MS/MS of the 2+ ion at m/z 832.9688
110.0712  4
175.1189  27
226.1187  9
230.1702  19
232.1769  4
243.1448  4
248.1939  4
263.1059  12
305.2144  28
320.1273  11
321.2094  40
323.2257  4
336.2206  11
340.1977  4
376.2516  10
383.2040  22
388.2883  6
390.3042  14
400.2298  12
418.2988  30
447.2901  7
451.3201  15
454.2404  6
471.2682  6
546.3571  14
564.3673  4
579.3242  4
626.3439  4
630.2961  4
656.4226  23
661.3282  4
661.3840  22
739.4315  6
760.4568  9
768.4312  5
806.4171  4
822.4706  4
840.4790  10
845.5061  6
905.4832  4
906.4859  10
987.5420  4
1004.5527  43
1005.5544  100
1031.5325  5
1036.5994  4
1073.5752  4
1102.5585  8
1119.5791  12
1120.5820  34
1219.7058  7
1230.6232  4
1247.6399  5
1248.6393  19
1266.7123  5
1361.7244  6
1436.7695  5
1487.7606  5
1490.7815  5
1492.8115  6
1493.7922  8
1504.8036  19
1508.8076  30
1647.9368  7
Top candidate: (+304.21)-IQN(+0.98)VVTSFAPQR, 99%
Modified residues: a TMTpro tag on the N-terminus and deamidation on N3
Theoretical neutral mass: 1663.9218 Da
Explained intensity: 34%
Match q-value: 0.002
From protein: Laminin subunit beta-2 (Lamb2, Q61292)
Organism: Mus musculus
Order not fixed by the main ion series: T6-F8, P10-Q11
Peak annotations: y(1) at 175.12 | y(3) at 400.23 | y(4) at 471.27 | y(7) at 806.42 | y(8) at 905.48 | y(9) at 1004.55 | y(10) at 1119.58 | y(11) at 1247.64 | b(1) at 418.30 | b(2) at 546.36 | b(3) at 661.38 | b(4) at 760.46 | y(3)-NH3 at 383.20 | y(4)-NH3 at 454.24 | y(10)-NH3 at 1102.56 | a(1) at 390.30 | intact tag at 305.21

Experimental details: The sample was taken from Mus musculus. Sample conditions: strain: C57BL/6J; genotype: wild type; mixed in run: ages 6, 15, 24 and 30 months. enzyme=trypsin. MS instrument: Orbitrap Fusion Lumos.